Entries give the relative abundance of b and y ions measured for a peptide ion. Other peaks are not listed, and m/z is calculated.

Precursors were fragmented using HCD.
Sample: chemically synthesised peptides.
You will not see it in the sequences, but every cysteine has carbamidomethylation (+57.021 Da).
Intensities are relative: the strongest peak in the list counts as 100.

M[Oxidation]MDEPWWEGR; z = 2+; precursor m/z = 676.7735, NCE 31
peak_mz 175.1190 intensity 7 annotation y1
peak_mz 232.1404 intensity 22 annotation y2
peak_mz 279.0832 intensity 24 annotation b2
peak_mz 361.1830 intensity 19 annotation y3
peak_mz 367.1745 intensity 1 annotation y5++
peak_mz 394.1101 intensity 22 annotation b3
peak_mz 415.7008 intensity 9 annotation y6++
peak_mz 523.1527 intensity 10 annotation b4
peak_mz 547.2623 intensity 21 annotation y4
peak_mz 733.3416 intensity 12 annotation y5
peak_mz 830.3944 intensity 100 annotation y6
peak_mz 959.4370 intensity 27 annotation y7
peak_mz 992.3641 intensity 1 annotation b7
peak_mz 1074.4640 intensity 43 annotation y8
peak_mz 1205.5044 intensity 8 annotation y9

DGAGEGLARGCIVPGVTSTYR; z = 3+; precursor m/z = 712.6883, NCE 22
peak_mz 173.0557 intensity 2 annotation b2
peak_mz 244.0928 intensity 5 annotation b3
peak_mz 301.1143 intensity 1 annotation b4
peak_mz 430.1569 intensity 5 annotation b5
peak_mz 440.7298 intensity 75 annotation y8++
peak_mz 490.2640 intensity 5 annotation y9++
peak_mz 522.7300 intensity 14 annotation b11++
peak_mz 526.2620 intensity 2 annotation y4
peak_mz 579.2720 intensity 36 annotation b12++
peak_mz 627.3097 intensity 6 annotation y5
peak_mz 628.8062 intensity 39 annotation b13++
peak_mz 677.3326 intensity 4 annotation b14++
peak_mz 733.3826 intensity 1 annotation y13++
peak_mz 755.3776 intensity 2 annotation b16++
peak_mz 768.9012 intensity 8 annotation y14++
peak_mz 783.3995 intensity 7 annotation y7
peak_mz 825.4432 intensity 2 annotation y15++
peak_mz 853.9540 intensity 18 annotation y16++
peak_mz 880.4523 intensity 100 annotation y8
peak_mz 918.4753 intensity 6 annotation y17++
peak_mz 946.9860 intensity 15 annotation y18++
peak_mz 979.5208 intensity 4 annotation y9
peak_mz 1044.4528 intensity 8 annotation b11
peak_mz 1157.5367 intensity 15 annotation b12
peak_mz 1256.6052 intensity 33 annotation b13

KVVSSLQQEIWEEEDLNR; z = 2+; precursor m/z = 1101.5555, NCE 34
peak_mz 175.1190 intensity 55 annotation y1
peak_mz 228.1707 intensity 13 annotation b2
peak_mz 289.1619 intensity 14 annotation y2
peak_mz 327.2391 intensity 31 annotation b3
peak_mz 402.2459 intensity 92 annotation y3
peak_mz 414.2711 intensity 14 annotation b4
peak_mz 501.3031 intensity 20 annotation b5
peak_mz 517.2729 intensity 43 annotation y4
peak_mz 614.3872 intensity 26 annotation b6
peak_mz 646.3155 intensity 29 annotation y5
peak_mz 742.4457 intensity 24 annotation b7
peak_mz 775.3581 intensity 41 annotation y6
peak_mz 870.5043 intensity 10 annotation b8
peak_mz 904.4007 intensity 53 annotation y7
peak_mz 999.5469 intensity 12 annotation b9
peak_mz 1090.4800 intensity 100 annotation y8
peak_mz 1112.6310 intensity 12 annotation b10
peak_mz 1203.5641 intensity 61 annotation y9
peak_mz 1332.6067 intensity 39 annotation y10
peak_mz 1460.6652 intensity 17 annotation y11

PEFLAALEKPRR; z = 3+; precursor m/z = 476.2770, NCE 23
peak_mz 175.1190 intensity 2 annotation y1
peak_mz 214.6400 intensity 1 annotation y3++
peak_mz 227.1026 intensity 29 annotation b2
peak_mz 278.6875 intensity 7 annotation y4++
peak_mz 343.2088 intensity 1 annotation y5++
peak_mz 374.1711 intensity 8 annotation b3
peak_mz 399.7509 intensity 1 annotation y6++
peak_mz 428.2728 intensity 2 annotation y3
peak_mz 435.2694 intensity 5 annotation y7++
peak_mz 470.7880 intensity 26 annotation y8++
peak_mz 487.2551 intensity 2 annotation b4
peak_mz 527.3300 intensity 20 annotation y9++
peak_mz 556.3678 intensity 1 annotation y4
peak_mz 558.2922 intensity 1 annotation b5
peak_mz 600.8642 intensity 100 annotation y10++
peak_mz 626.8561 intensity 2 annotation b11++
peak_mz 629.3293 intensity 1 annotation b6
peak_mz 665.3855 intensity 39 annotation y11++
peak_mz 685.4104 intensity 1 annotation y5
peak_mz 742.4134 intensity 1 annotation b7
peak_mz 871.4560 intensity 1 annotation b8

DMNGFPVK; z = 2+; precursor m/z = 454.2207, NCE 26
peak_mz 147.1128 intensity 27 annotation y1
peak_mz 246.1812 intensity 6 annotation y2
peak_mz 247.0747 intensity 39 annotation b2
peak_mz 343.2340 intensity 90 annotation y3
peak_mz 396.7073 intensity 1 annotation y7++
peak_mz 418.1391 intensity 2 annotation b4
peak_mz 490.3024 intensity 16 annotation y4
peak_mz 547.3239 intensity 53 annotation y5
peak_mz 661.3668 intensity 100 annotation y6

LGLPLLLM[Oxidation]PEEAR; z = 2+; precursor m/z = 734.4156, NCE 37
peak_mz 171.1128 intensity 12 annotation b2
peak_mz 175.1190 intensity 11 annotation y1
peak_mz 246.1561 intensity 28 annotation y2
peak_mz 284.1969 intensity 8 annotation b3
peak_mz 374.6683 intensity 3 annotation y6++
peak_mz 375.1987 intensity 11 annotation y3
peak_mz 381.2496 intensity 13 annotation b4
peak_mz 431.2104 intensity 1 annotation y7++
peak_mz 487.7524 intensity 1 annotation y8++
peak_mz 494.3337 intensity 11 annotation b5
peak_mz 504.2412 intensity 2 annotation y4
peak_mz 544.2944 intensity 1 annotation y9++
peak_mz 592.8208 intensity 11 annotation y10++
peak_mz 601.2940 intensity 100 annotation y5
peak_mz 607.4178 intensity 4 annotation b6
peak_mz 649.3629 intensity 1 annotation y11++
peak_mz 720.5018 intensity 1 annotation b7
peak_mz 748.3294 intensity 35 annotation y6
peak_mz 861.4135 intensity 37 annotation y7
peak_mz 867.5372 intensity 1 annotation b8
peak_mz 974.4976 intensity 28 annotation y8
peak_mz 1087.5817 intensity 10 annotation y9
peak_mz 1093.6326 intensity 1 annotation b10
peak_mz 1184.6344 intensity 12 annotation y10
peak_mz 1354.7399 intensity 1 annotation y12

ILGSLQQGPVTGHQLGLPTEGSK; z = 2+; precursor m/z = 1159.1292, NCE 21
peak_mz 291.1663 intensity 16 annotation y3
peak_mz 420.2089 intensity 7 annotation y4
peak_mz 612.3715 intensity 11 annotation b6
peak_mz 618.3093 intensity 100 annotation y6
peak_mz 731.3934 intensity 7 annotation y7
peak_mz 740.4301 intensity 19 annotation b7
peak_mz 788.4149 intensity 26 annotation y8
peak_mz 789.4177 intensity 9 annotation y16++
peak_mz 797.4516 intensity 14 annotation b8
peak_mz 901.4989 intensity 12 annotation y9
peak_mz 917.4763 intensity 10 annotation y18++
peak_mz 974.0184 intensity 10 annotation y19++
peak_mz 993.5728 intensity 16 annotation b10
peak_mz 1029.5575 intensity 17 annotation y10
peak_mz 1046.0450 intensity 40 annotation y21++
peak_mz 1086.0764 intensity 6 annotation b22++
peak_mz 1094.6205 intensity 12 annotation b11
peak_mz 1102.5872 intensity 6 annotation y22++
peak_mz 1166.6165 intensity 9 annotation y11
peak_mz 1223.6378 intensity 16 annotation y12
peak_mz 1288.7008 intensity 7 annotation b13
peak_mz 1324.6855 intensity 17 annotation y13
peak_mz 1520.8068 intensity 11 annotation y15
peak_mz 1529.8435 intensity 13 annotation b15
peak_mz 1577.8282 intensity 28 annotation y16
peak_mz 1699.9490 intensity 47 annotation b17